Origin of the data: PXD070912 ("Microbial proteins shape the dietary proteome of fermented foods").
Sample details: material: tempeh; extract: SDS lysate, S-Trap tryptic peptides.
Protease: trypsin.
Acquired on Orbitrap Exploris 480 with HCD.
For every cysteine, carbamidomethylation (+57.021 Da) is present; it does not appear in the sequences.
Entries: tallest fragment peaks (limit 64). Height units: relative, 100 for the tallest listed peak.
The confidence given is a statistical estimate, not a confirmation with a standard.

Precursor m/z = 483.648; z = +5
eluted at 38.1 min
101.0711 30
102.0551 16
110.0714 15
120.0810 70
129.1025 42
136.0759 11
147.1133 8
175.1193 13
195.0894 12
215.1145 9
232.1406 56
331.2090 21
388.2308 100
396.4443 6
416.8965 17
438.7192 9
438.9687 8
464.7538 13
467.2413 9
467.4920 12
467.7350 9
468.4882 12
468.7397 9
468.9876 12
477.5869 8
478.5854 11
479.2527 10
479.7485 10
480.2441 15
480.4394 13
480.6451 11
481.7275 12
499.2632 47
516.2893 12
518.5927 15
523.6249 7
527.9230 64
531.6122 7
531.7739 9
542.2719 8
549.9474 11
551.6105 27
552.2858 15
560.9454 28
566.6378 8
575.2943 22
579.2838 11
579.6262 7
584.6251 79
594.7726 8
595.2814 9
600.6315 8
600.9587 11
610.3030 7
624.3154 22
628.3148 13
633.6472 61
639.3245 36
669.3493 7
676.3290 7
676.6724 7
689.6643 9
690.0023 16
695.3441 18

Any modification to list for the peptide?
Modifications to report: none.

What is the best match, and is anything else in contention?
RNENYREPEKQHVAFQGVGR, probability 99%

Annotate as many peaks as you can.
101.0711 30 [Imm-Q]
102.0551 16 [Imm-E]
110.0714 15 [Imm-H]
120.0810 70 [Imm-F]
129.1025 42 [?]
136.0759 11 [Imm-Y]
147.1133 8 [?]
175.1193 13 [y1]
195.0894 12 [?]
215.1145 9 [y2-NH3]
232.1406 56 [y2]
331.2090 21 [y3]
388.2308 100 [y4]
396.4443 6 [?]
416.8965 17 [?]
438.7192 9 [?]
438.9687 8 [?]
464.7538 13 [?]
467.2413 9 [?]
467.4920 12 [?]
467.7350 9 [?]
468.4882 12 [?]
468.7397 9 [?]
468.9876 12 [?]
477.5869 8 [?]
478.5854 11 [?]
479.2527 10 [?]
479.7485 10 [?]
480.2441 15 [precursor-NH3⁵⁺]
480.4394 13 [?]
480.6451 11 [?]
481.7275 12 [b7²⁺]
499.2632 47 [y5-NH3]
516.2893 12 [y5]
518.5927 15 [?]
523.6249 7 [?]
527.9230 64 [b12³⁺]
531.6122 7 [?]
531.7739 9 [?]
542.2719 8 [?]
549.9474 11 [?]
551.6105 27 [?]
552.2858 15 [?]
560.9454 28 [b13³⁺]
566.6378 8 [?]
575.2943 22 [?]
579.2838 11 [?]
579.6262 7 [?]
584.6251 79 [b14³⁺]
594.7726 8 [b9²⁺]
595.2814 9 [?]
600.6315 8 [?]
600.9587 11 [?]
610.3030 7 [?]
624.3154 22 [?]
628.3148 13 [?]
633.6472 61 [b15³⁺]
639.3245 36 [?]
669.3493 7 [?]
676.3290 7 [b16³⁺]
676.6724 7 [?]
689.6643 9 [?]
690.0023 16 [?]
695.3441 18 [b17³⁺]

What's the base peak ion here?
m/z 388.2308, ion y4, the last 4 residues (GVGR), charge 1+.

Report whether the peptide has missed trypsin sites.
3, located after R1, R6 and K10.

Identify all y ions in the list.
y1, y2, y3, y4 and y5.

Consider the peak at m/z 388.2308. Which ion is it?
The ion y4 accounts for m/z 388.2308: the last 4 residues (GVGR), charge 1+.